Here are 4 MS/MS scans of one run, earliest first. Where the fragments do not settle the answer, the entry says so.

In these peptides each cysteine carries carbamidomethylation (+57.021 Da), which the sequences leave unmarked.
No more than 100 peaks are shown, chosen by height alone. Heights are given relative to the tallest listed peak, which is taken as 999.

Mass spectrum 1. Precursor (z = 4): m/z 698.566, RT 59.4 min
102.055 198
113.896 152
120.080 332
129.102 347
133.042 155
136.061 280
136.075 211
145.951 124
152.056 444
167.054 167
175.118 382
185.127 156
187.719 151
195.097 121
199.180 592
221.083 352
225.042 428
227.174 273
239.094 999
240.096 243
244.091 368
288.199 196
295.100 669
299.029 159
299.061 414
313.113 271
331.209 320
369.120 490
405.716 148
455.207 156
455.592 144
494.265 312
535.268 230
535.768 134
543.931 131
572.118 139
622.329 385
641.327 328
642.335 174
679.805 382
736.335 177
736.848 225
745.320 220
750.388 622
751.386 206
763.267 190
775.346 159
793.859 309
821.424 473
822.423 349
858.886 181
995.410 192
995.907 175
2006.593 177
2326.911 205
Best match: LLNESPFNCEDLCEGENKHSEIR as its M+1 isotope - 0.80 or LLN[Deamidated]ESPFNCEDLCEGENKHSEIR - 0.10
Ions assigned (top candidate): 102.055 immonium E, 120.080 immonium F, 133.042 immonium C(cam), 175.118 y1, 199.180 a2, 227.174 b2, 288.199 y2, 535.268 y9 2+, 535.768 y9 2+ isotope, 641.327 y5, 642.335 y5 isotope, 679.805 y11 2+, 736.335 y12 2+, 745.320 y18 3+, 763.267 int PFNCED, 793.859 y13 2+, 995.410 y16 2+, 995.907 y16 2+ isotope

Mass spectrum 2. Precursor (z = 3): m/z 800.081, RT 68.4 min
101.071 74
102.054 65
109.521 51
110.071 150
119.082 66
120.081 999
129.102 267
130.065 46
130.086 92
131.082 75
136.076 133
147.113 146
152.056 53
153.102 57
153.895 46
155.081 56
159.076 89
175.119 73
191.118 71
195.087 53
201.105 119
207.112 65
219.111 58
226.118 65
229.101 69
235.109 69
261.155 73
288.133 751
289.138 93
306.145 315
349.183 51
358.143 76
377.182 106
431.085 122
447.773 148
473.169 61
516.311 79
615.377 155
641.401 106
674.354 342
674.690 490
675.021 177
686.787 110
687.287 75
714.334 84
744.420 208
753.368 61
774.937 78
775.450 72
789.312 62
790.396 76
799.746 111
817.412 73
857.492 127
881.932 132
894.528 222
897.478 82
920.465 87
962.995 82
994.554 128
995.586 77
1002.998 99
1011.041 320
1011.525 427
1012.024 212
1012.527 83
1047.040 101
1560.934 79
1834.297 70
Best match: ASFAPMEDKLN[Deamidated]QAHIEVQQLK - 0.80 or ASFAPMEDKLNQ[Deamidated]AHIEVQQLK - 0.05
Ions assigned (top candidate): 101.071 immonium Q, 102.054 immonium E, 110.071 immonium H, 120.081 immonium F, 129.102 y1-H2O, 130.086 y1-NH3, 131.082 a2, 147.113 y1, 159.076 b2, 191.118 int FA-CO, 201.105 int PM-CO, 207.112 int SF-CO, 219.111 int FA, 229.101 int PM, 235.109 int SF, 288.133 b3-H2O, 289.138 b3-H2O isotope, 306.145 b3, 358.143 int PME, 377.182 b4, 473.169 int PMED, 516.311 y4, 615.377 y5, 744.420 y6, 775.450 y13 2+, 857.492 y7, 897.478 y15 2+, 962.995 y16 2+, 994.554 y8, 1002.998 y17-NH3 2+, 1011.525 y17 2+, 1012.024 y17 2+ isotope, 1012.527 y17 2+ 2nd isotope, 1047.040 y18 2+

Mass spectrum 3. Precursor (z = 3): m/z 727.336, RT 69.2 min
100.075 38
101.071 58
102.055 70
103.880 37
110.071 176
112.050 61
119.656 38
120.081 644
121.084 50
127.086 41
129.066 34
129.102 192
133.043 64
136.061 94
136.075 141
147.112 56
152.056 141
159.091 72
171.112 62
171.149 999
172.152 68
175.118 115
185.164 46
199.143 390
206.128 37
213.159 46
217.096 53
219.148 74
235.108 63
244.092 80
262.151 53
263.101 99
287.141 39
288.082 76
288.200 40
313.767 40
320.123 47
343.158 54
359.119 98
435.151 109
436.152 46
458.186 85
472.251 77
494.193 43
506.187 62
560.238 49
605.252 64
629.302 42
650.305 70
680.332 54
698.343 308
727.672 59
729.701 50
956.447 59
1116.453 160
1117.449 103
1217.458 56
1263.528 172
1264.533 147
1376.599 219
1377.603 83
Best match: VVFDGDAVLFCEEPEHSTK as its M+1 isotope - 0.90
Calculated mass: 2177.9939 Da | Share of listed intensity explained: 74% | Bonds covered: 7 of 18 | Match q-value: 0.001
Ions assigned: 102.055 immonium E, 110.071 immonium H, 120.081 immonium F, 121.084 immonium F isotope, 129.102 y1-H2O, 133.043 immonium C(cam), 147.112 y1, 159.091 y3-H2O 2+, 171.112 int AV, 171.149 a2, 172.152 a2 isotope, 185.164 int VL-CO, 199.143 b2, 213.159 int VL, 235.108 int FD-CO, 244.092 int GDA, 263.101 int FD, 288.082 int DGD, 320.123 int FDG, 343.158 int GDAV, 359.119 int DGDA, 435.151 int FDGD, 436.152 int FDGD isotope, 472.251 y4, 680.332 y6-H2O, 698.343 y6, 1116.453 y9, 1117.449 y9 isotope, 1263.528 y10, 1264.533 y10 isotope, 1376.599 y11, 1377.603 y11 isotope

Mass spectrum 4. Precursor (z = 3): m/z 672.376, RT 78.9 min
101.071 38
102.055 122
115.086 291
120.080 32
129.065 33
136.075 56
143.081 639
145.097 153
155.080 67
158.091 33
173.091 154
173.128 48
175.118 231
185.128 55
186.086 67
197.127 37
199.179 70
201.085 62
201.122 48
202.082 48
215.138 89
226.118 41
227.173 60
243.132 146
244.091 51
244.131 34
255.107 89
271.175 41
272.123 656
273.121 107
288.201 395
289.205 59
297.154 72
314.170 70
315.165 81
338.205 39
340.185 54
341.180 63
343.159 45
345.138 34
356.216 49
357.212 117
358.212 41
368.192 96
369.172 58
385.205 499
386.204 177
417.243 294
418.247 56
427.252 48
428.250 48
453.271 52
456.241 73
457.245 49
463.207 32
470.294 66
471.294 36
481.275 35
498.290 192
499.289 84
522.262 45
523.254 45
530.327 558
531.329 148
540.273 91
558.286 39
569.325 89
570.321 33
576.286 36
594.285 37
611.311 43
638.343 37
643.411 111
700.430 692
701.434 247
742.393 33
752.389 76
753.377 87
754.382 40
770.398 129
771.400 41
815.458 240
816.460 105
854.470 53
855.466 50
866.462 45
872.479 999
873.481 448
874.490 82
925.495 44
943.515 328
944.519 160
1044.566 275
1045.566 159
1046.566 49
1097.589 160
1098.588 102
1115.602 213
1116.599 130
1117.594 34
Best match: not identified

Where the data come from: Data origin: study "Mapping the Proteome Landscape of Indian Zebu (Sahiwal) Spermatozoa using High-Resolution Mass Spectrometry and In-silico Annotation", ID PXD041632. organism=Bos taurus. Proteolysis was carried out with trypsin. The instrument in this experiment was maXis.